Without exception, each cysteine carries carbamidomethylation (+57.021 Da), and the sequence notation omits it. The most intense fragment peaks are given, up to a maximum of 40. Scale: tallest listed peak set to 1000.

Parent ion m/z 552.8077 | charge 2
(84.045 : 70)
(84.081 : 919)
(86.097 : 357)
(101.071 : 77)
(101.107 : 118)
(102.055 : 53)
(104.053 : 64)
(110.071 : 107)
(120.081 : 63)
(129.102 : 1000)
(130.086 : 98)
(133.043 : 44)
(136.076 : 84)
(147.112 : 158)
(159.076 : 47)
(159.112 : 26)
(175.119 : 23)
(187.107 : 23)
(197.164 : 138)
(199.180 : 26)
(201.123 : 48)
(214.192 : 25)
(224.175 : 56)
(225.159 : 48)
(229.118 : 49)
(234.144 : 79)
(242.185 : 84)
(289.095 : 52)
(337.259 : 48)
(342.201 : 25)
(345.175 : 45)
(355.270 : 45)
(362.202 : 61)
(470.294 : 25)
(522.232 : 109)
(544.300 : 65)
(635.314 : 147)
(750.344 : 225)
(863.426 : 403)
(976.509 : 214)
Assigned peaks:
ion	m/z
y1	147.112
y2	234.144
y3	362.202
y4	522.232
y5	635.314
y6	750.344
y7	863.426
y8	976.509
b2	242.185
b3	355.270
b4	470.294
y1-H2O	129.102
y1-NH3	130.086
y3-NH3	345.175
b2-H2O	224.175
b2-NH3	225.159
b3-H2O	337.259
a1	101.107
a2	214.192
int ID-CO	201.123
int ID	229.118
int CQ	289.095
int LID	342.201
imm Q-NH3	84.045
imm K-NH3	84.081
imm L/I	86.097
imm Q	101.071
imm C(cam)	133.043
Hits:
* KLIDLCQSK: secure, 99%
Chemical formula: C47H85N13O15S
Calculated mass: 1103.6009 Da
Precursor mass error: -0.0 ppm
Cleavages seen: 8 of 8
Order not fixed by the main ion series: none

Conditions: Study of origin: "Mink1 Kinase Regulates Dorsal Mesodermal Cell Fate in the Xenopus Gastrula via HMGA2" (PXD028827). The sample was taken from Xenopus tropicalis. Experimental condition: material: whole embryo lysate, soluble fraction; genotype: wild type; treatment: uninjected control; time: stage 12. Measured on LTQ Orbitrap Elite.